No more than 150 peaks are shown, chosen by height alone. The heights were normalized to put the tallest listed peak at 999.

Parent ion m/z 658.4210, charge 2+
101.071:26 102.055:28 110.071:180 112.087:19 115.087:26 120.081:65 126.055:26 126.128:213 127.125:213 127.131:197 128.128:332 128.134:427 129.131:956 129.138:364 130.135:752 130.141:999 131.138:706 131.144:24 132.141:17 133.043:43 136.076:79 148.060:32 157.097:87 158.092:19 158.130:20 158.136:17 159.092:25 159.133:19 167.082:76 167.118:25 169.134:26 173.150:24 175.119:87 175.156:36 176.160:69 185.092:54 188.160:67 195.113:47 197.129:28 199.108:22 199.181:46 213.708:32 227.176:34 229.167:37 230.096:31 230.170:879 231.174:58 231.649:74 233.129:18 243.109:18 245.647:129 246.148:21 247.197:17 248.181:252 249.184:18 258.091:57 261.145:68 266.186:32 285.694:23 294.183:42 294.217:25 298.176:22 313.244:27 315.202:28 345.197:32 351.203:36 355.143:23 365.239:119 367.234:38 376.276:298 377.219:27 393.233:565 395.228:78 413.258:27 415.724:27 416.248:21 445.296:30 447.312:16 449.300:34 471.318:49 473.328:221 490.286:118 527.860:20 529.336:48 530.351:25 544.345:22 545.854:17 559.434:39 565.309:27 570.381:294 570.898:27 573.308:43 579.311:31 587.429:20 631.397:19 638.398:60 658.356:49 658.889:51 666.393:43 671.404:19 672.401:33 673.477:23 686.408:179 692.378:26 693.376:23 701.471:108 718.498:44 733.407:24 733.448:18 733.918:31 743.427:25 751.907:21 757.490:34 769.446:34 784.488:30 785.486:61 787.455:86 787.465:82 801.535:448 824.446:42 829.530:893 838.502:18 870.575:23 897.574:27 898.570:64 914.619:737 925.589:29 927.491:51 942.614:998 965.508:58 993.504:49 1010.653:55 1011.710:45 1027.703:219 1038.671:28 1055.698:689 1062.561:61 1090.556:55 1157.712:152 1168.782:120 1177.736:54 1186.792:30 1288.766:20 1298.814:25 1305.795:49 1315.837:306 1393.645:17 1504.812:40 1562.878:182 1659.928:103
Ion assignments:
m/z 101.07: imm Q
m/z 102.06: imm E
m/z 126.13: reporter ion
m/z 127.13: reporter ion
m/z 127.13: reporter ion
m/z 128.13: reporter ion
m/z 128.13: reporter ion
m/z 129.13: reporter ion
m/z 129.14: reporter ion
m/z 130.14: reporter ion
m/z 130.14: reporter ion
m/z 131.14: reporter ion
m/z 131.14: reporter ion
m/z 132.14: reporter ion M+1
m/z 148.06: y(1)
m/z 230.17: whole tag
m/z 231.17: whole tag M+1
m/z 261.15: y(2)
m/z 559.43: a(1)
m/z 587.43: b(1)
m/z 673.48: a(2)
m/z 701.47: b(2)
m/z 801.54: a(3)
m/z 829.53: b(3)
m/z 914.62: a(4)
m/z 925.59: b(4)-NH3
m/z 942.61: b(4)
m/z 1027.70: a(5)
m/z 1038.67: b(5)-NH3
m/z 1055.70: b(5)
m/z 1168.78: b(6)
m/z 1315.84: prec
Likeliest peptide: [TMT6plex]-K[TMT6plex]NQLLLE
P(correct): 85%
Molecular formula: C54[13C]8H108N12[15N]2O16; Calculated mass: 1314.8277 Da; Precursor error: -0.2 ppm; Intensity explained: 62%; Bond coverage: 6 of 6; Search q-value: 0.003; Observed mass: 1314.827 Da; Peptide ends: one end was not made by the enzyme; Residues the ladder does not order: none

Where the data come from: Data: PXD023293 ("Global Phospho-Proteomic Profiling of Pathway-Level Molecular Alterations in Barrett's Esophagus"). The origin of the sample is Homo sapiens. Recorded for this sample: material: esophageal biopsy; multiplexed: Barrett's esophagus, paired adjacent normal and non-Barrett's control biopsies. Proteins were proteolysed with trypsin. Acquisition was done on Q Exactive HF-X. Charge deconvolution was applied to those fragments whose charge was readable.